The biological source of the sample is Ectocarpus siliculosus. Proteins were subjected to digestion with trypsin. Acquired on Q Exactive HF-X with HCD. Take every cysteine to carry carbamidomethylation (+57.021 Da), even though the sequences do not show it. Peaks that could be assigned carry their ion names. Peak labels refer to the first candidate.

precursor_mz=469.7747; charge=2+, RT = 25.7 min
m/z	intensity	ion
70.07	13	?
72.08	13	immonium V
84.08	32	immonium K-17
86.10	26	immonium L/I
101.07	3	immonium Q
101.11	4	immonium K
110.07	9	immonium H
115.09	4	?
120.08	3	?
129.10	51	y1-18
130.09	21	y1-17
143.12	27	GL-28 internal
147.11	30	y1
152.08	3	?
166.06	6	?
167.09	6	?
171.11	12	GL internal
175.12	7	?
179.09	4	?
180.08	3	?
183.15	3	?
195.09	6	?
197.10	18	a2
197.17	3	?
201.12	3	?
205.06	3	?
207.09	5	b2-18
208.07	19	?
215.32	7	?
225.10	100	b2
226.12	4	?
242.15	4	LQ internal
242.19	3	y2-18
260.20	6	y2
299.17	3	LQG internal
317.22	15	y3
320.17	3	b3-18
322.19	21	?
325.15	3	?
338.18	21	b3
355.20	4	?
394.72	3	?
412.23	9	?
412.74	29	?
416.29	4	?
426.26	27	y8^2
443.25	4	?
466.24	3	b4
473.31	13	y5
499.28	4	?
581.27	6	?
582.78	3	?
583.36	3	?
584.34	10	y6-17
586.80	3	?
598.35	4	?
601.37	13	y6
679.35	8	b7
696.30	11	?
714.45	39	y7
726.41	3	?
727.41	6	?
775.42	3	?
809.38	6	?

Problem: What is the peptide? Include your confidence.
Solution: SHLQGVGLK
Match probability: 99%

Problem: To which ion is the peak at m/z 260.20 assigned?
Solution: m/z 260.20 represents y2, namely the last 2 residues (LK), charge 1+.

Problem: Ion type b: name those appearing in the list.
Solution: b2, b3, b4 and b7.

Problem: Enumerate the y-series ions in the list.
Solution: y1, y2, y3, y5, y6, y7 and y8.

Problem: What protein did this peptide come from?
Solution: Uncharacterized protein (Esi_0007_0176, D8LRU0), residues 84 to 92.